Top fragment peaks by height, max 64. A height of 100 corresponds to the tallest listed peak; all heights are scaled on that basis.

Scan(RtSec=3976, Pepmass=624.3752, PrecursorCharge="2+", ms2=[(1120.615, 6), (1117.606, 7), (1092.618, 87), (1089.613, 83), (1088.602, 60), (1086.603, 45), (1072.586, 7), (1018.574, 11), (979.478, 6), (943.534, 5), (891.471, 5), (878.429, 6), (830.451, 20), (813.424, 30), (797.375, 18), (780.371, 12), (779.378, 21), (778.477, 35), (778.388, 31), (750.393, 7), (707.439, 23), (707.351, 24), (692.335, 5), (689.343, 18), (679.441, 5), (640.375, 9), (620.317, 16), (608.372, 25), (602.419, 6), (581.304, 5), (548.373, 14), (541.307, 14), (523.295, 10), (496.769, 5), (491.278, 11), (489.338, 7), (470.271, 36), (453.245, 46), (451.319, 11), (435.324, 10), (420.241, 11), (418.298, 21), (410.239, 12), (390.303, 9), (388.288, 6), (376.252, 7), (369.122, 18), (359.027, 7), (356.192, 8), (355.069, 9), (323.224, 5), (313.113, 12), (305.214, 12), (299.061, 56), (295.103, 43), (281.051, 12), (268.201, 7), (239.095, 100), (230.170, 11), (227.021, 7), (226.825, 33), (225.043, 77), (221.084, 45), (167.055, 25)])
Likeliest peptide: (+304.21)-LW(+3.99)VAPPTR
Confidence: high
Chemical formula: C52[13C]7H95N13[15N]2O14; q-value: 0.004
Peaks accounted for: tag ion at 305.214, y3-NH3 at 356.192, a1 at 390.303, b1 at 418.298, y4-NH3 at 453.245, y4 at 470.271, y5-H2O at 523.295, y5 at 541.307, b2 at 608.372, y6 at 640.375, a3 at 679.441, b3 at 707.439, b4 at 778.477, y7-NH3 at 813.424, y7 at 830.451

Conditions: Cleavage enzyme: trypsin. Instrument used: Orbitrap Fusion Lumos.